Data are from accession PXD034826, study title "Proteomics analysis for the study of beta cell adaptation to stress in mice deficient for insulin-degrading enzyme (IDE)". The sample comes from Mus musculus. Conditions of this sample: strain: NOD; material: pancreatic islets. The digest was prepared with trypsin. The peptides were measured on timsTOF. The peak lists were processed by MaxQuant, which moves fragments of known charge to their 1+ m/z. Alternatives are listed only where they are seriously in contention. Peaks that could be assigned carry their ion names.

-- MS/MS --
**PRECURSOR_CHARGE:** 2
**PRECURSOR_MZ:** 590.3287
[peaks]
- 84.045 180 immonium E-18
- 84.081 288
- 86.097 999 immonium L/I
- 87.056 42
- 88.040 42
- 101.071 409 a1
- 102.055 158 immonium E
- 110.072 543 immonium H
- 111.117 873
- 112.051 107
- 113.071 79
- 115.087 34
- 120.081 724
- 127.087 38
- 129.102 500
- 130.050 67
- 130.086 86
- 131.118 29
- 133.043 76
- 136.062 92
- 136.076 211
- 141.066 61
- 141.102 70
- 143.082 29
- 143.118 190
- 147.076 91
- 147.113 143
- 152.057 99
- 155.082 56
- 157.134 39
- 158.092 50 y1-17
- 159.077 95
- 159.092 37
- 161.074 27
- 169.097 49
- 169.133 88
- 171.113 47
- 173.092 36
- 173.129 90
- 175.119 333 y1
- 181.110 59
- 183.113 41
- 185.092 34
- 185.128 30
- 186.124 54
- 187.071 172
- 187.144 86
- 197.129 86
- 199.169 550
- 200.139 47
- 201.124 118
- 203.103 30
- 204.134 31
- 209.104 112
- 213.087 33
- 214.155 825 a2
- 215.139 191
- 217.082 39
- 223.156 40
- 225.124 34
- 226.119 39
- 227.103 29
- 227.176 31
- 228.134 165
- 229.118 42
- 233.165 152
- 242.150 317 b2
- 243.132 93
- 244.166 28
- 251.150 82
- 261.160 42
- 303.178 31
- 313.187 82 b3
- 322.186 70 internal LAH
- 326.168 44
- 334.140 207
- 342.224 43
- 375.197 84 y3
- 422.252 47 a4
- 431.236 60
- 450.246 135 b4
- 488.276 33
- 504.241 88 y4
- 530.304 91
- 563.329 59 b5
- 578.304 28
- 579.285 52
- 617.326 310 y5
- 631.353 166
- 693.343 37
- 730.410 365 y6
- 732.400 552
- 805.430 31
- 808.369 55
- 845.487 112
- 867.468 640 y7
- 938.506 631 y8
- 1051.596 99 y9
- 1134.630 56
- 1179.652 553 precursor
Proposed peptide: [Carbamidomethyl]-ALAHLLEAER
P(correct): 0.70
Other contenders: nothing close